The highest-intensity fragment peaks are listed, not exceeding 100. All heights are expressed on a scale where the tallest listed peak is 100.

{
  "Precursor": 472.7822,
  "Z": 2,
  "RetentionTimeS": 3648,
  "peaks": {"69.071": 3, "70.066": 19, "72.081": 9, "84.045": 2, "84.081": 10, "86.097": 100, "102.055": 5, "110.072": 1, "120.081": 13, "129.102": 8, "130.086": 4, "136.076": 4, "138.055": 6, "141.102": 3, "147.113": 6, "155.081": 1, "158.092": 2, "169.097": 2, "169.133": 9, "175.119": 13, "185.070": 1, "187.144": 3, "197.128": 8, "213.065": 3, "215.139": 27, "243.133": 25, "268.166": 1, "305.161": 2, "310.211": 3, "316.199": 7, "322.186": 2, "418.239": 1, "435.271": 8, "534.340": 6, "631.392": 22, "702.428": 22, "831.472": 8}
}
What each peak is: immonium L/I (86.10) | a2 (215.14) | b2 (243.13) | y5 (631.39) | y6 (702.43) | immonium P (70.07) | y1 (175.12) | immonium F (120.08) | immonium V (72.08) | internal-PV-CO (169.13) | y7 (831.47) | internal-PV (197.13) | y3 (435.27) | y5++ (316.20) | y4 (534.34) | immonium E (102.06) | internal-PVL (310.21) | internal-AP-CO (141.10) | y2-NH3 (305.16) | internal-AP (169.10) | immonium E-H2O (84.05) | y2 (322.19) | y1-NH3 (158.09) | internal-APV (268.17)
Peptide matches: {"IEAPVLFR": 0.99}
Formula: C45H73N11O11 | Monoisotopic mass: 943.5491 Da | Bonds covered: 7 of 7 | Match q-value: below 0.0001 | Neutral mass: 943.550 Da | Residues whose order the peaks leave open: none

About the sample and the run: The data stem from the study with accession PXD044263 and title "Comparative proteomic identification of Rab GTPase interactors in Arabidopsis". The sample under study is from Arabidopsis thaliana. Sample details: strain: Col-0; material: roots; treatment: naphthyl acetic acid; dose: 5 µM; time: 3 days after treatment (17 days growth); medium: 0.3x Murashige and Skoog, 1% sucrose, liquid; extract: anti-GFP co-immunoprecipitation of crosslinked microsomes. Protein digestion was performed with trypsin. These spectra were measured on Q Exactive.